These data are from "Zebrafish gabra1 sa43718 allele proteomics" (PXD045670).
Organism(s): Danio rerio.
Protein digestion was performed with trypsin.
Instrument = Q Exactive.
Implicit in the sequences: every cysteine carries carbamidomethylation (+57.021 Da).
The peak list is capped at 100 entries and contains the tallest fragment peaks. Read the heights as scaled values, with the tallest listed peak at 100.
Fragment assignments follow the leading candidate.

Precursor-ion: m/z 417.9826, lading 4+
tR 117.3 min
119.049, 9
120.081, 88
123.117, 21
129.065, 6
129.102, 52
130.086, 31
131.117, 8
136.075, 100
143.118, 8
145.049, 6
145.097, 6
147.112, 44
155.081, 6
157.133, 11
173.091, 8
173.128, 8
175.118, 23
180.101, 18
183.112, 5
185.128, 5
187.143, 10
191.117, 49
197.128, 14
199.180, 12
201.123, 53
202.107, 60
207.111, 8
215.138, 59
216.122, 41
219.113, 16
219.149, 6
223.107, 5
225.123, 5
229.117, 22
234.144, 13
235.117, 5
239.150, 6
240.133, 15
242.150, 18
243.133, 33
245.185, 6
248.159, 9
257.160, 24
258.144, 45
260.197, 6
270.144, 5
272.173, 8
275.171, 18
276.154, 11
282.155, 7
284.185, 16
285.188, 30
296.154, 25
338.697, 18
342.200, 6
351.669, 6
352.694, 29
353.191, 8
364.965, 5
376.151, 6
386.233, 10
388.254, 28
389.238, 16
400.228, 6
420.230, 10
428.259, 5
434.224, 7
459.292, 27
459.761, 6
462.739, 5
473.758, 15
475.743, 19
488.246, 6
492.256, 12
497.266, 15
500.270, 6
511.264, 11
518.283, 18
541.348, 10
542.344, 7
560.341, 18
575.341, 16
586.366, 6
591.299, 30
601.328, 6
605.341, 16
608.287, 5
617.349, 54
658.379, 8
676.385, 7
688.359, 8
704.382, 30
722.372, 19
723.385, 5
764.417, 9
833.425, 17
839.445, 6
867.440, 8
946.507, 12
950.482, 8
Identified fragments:
147.112: y1
275.171: y2
388.254: y3
459.292: y4
560.341: y5
243.133: b2
704.382: b6
352.694: b6^2
833.425: b7
946.507: b8
473.758: b8^2
129.102: y1-18
130.086: y1-17
257.160: y2-18
258.144: y2-17
225.123: b2-18
215.138: a2
676.385: a6
591.299: int(PHRAE)
136.075: imm(Y)
Peptide call: LEPHRAELYTALQK
Match confidence: very strong
Runners-up: n/a
Mods: none
Molecular formula: C75H121N21O22
Theoretical neutral mass: 1667.8995 Da
Error: +1.1 ppm
Observed mass: 1667.901 Da
Order not fixed by the main ion series: L1-E2, P3-A6